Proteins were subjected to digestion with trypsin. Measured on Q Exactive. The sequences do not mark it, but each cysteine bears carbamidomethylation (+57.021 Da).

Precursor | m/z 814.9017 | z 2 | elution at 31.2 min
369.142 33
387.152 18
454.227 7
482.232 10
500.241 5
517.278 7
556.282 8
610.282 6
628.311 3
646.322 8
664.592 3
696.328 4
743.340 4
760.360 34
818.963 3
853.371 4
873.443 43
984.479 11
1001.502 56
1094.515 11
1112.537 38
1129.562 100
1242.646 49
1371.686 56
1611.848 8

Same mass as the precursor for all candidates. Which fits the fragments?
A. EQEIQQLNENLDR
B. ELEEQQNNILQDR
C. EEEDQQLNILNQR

Choice A, EQEIQQLNENLDR.

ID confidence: confident
Annotated peaks: 369.142 b3-H2O, 387.152 b3, 500.241 b4, 517.278 y4, 556.282 y9-H2O^2, 610.282 b5-H2O, 628.311 y5-H2O, 646.322 y5, 743.340 y6-NH3, 760.360 y6, 873.443 y7, 984.479 y8-NH3, 1001.502 y8, 1094.515 b9-H2O, 1129.562 y9, 1242.646 y10, 1371.686 y11